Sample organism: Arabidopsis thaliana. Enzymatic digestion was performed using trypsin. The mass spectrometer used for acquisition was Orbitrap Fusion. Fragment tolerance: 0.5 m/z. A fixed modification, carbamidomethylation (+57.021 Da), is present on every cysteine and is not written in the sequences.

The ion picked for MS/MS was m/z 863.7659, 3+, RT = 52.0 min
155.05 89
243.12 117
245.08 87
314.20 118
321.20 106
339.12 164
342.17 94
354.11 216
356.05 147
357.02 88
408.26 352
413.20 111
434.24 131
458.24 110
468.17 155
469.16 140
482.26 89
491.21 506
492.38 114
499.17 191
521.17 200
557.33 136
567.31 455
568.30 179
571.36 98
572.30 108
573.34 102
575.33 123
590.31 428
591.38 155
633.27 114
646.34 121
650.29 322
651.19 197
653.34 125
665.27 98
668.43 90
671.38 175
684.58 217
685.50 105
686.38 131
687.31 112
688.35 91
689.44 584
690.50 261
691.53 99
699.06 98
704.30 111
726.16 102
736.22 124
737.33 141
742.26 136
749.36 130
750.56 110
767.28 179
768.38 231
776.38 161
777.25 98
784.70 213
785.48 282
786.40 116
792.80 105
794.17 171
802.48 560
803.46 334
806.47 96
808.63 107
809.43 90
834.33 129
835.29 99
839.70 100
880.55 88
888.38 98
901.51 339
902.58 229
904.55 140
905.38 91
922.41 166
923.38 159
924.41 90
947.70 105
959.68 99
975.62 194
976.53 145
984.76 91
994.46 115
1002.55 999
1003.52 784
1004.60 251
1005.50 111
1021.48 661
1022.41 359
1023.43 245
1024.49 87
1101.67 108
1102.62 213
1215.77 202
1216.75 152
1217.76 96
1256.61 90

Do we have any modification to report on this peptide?
The answer is no.

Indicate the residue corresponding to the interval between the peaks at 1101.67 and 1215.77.
The gap equals 114.10 and corresponds to asparagine (N), which has a residue mass of 114.04.

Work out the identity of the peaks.
| m/z | ion |
|---|---|
| 434.24 | y4 |
| 491.21 | y5 |
| 590.31 | y6 |
| 689.44 | y7 |
| 802.48 | y8 |
| 901.51 | y9 |
| 1002.55 | y10 |
| 1101.67 | y11 |
| 1215.77 | y12 |
| 704.30 | b6 |
| 922.41 | b8 |
| 1021.48 | b9 |
| 245.08 | y2-NH3 |
| 572.30 | y6-H2O |
| 671.38 | y7-H2O |
| 492.38 | y5 isotope |
| 591.38 | y6 isotope |
| 690.50 | y7 isotope |
| 803.46 | y8 isotope |
| 902.58 | y9 isotope |
| 1003.52 | y10 isotope |
| 1022.41 | b9 isotope |
| 1216.75 | y12 isotope |

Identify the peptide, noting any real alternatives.
EGPMCEFAVPGAQNVTVLVVGATSR
Assignment confidence: 0.99